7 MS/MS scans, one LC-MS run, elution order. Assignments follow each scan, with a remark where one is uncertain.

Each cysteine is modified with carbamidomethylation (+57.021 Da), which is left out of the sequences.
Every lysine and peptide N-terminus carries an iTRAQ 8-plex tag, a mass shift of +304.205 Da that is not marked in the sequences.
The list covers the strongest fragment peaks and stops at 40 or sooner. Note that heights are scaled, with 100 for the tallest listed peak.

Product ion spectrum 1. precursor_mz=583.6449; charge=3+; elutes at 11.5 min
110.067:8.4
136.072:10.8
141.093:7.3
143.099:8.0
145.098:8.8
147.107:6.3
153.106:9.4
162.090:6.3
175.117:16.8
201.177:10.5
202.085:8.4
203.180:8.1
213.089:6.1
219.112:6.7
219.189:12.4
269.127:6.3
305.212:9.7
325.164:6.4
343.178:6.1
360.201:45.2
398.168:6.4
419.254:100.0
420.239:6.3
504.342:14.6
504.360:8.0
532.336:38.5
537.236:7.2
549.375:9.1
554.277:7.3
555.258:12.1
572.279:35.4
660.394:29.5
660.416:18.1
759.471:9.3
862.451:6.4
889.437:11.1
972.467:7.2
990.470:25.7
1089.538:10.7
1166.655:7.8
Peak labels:
y1+ +R: 175.117
y10+: 1089.538
b1+ +N: 419.254
b4+ +AVA: 660.394
b6+ +DS: 862.451
intact tag: 305.212
Match: NAVADSGAVEEINR
Assignment confidence: 30%

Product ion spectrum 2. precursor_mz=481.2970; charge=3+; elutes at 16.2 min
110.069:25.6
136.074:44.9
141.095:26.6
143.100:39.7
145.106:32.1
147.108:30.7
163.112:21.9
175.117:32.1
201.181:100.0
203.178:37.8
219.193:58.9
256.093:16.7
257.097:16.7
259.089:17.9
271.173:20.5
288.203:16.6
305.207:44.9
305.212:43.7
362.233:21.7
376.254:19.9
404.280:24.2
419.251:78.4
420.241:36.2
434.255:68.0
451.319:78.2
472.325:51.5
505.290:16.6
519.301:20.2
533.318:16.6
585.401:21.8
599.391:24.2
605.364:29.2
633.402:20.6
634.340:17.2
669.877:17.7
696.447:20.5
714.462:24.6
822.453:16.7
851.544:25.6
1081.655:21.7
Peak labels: none
Match: none found

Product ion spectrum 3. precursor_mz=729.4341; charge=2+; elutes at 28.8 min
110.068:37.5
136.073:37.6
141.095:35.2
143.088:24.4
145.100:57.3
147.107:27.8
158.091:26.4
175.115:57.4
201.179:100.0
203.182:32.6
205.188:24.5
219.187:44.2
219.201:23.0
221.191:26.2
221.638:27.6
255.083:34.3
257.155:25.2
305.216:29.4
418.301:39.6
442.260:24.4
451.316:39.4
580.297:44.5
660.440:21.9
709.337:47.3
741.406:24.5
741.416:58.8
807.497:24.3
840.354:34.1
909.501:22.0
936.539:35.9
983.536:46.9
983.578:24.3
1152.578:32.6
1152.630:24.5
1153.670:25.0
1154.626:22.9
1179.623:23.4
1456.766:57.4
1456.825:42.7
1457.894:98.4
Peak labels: none
Match: unassigned

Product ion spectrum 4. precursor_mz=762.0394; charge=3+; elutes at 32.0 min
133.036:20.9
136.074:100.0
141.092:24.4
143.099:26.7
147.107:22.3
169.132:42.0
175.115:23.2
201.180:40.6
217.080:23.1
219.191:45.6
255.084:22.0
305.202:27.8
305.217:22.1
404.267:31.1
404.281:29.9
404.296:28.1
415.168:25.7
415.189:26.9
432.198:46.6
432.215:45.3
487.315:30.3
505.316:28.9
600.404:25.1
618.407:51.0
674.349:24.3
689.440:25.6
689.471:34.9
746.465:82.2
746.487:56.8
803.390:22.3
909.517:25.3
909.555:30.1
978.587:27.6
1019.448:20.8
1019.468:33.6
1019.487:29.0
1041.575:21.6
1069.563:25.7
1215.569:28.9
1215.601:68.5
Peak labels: none
Match: no peptide assigned

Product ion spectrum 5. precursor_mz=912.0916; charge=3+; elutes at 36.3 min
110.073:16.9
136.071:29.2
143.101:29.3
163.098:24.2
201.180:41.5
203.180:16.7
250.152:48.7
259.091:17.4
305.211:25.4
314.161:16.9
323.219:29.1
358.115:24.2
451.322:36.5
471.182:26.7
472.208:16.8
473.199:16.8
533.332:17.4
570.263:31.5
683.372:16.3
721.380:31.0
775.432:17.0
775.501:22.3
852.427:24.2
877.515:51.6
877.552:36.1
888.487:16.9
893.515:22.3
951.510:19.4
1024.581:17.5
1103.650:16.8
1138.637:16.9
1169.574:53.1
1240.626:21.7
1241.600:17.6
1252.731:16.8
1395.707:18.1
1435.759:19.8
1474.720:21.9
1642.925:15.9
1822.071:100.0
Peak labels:
y11+: 1169.574
b5+: 721.380
b6+ +M: 852.427
intact tag: 305.211
Match: SSNAGMVSGDGAGVAGGYALAEFEGR
Assignment confidence: 60%

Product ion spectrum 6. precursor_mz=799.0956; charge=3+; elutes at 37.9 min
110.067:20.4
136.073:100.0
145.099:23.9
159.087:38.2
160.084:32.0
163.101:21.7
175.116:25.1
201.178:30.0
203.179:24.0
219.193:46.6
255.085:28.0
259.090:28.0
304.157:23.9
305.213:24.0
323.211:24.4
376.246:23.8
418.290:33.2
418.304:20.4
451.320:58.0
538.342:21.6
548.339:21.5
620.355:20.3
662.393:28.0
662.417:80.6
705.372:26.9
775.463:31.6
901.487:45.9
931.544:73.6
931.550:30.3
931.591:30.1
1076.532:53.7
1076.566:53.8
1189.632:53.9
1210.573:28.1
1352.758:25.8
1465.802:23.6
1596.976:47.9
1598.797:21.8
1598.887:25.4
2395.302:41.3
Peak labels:
y1+ +K: 451.320
y3+ +PN: 662.417
y6+ +PTA: 931.550
b1+ +I: 418.290
y2-NH3+: 548.339
imm. Y: 136.073
intact tag: 305.213
Match: IELNGEDLYLPTAPNK
Assignment confidence: 30%

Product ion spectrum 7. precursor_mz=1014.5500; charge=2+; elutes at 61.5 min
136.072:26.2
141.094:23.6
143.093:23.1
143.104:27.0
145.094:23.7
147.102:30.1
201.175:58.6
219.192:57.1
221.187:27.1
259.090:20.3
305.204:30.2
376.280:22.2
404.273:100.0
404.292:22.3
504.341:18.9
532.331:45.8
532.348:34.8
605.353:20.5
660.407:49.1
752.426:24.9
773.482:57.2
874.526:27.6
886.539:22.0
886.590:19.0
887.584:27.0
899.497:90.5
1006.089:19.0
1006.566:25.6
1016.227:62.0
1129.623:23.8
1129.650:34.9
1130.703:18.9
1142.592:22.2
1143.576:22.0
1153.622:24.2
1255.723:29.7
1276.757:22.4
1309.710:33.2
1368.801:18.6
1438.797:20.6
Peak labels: none
Match: no reliable match

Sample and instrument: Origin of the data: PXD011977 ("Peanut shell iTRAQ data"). The specimen is from Arachis hypogaea. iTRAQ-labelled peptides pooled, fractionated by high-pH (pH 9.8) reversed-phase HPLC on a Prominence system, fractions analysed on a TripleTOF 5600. The peptides result from digestion with trypsin. For these measurements the instrument was TripleTOF 5600.